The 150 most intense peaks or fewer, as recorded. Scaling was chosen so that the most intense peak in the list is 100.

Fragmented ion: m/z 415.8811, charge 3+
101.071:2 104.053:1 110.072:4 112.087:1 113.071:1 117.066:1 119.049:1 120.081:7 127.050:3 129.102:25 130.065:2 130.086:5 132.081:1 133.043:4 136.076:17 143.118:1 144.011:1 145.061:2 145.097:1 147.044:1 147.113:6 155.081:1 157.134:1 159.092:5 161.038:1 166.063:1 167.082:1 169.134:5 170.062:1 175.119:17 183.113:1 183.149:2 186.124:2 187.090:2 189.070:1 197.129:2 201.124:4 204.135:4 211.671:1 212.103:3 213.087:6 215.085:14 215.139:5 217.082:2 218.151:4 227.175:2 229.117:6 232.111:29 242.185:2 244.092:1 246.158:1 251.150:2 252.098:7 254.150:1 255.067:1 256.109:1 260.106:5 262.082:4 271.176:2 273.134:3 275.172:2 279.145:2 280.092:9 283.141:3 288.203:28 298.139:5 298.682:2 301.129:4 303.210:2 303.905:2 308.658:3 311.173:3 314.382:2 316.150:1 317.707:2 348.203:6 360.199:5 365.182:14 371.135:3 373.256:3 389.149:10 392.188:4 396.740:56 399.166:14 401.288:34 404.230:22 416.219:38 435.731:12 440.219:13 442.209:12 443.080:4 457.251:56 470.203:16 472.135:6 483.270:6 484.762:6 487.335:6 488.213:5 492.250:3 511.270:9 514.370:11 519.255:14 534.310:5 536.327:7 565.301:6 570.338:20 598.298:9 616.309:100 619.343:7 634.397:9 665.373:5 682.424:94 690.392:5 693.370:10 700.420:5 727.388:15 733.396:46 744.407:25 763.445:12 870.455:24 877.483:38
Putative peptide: C(cam)VELKPDWAK
Probability correct: 99%
Modifications: carbamidomethylation on C1
Elemental formula: C56H88N14O16S
Explained intensity: 29%
Cleavages seen: 8 of 9
Annotated peaks:
y1-H2O	129.102
y1-NH3	130.086
a1	133.043
y1	147.113
imm W	159.092
y2-NH3	201.124
y2	218.151
a2	232.111
b2	260.106
y5++	308.658
b3-H2O	371.135
b3	389.149
internal PDW	399.166
y3	404.230
internal PDWA	470.203
y8-H2O++	484.762
y4	519.255
y5-H2O	598.298
y5	616.309
b6	727.388
y6	744.407

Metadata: Taxon: Polytomella sp. SAG 198.80. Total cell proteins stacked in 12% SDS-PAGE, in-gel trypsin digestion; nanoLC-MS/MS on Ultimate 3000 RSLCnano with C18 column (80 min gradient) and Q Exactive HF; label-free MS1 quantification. Sample conditions: strain: SAG 198.80; material: cells; medium: HAP medium with acetate (1 gC/L); time: exponential growth phase. Enzymatic digestion was performed using trypsin. Which instrument? Q Exactive HF.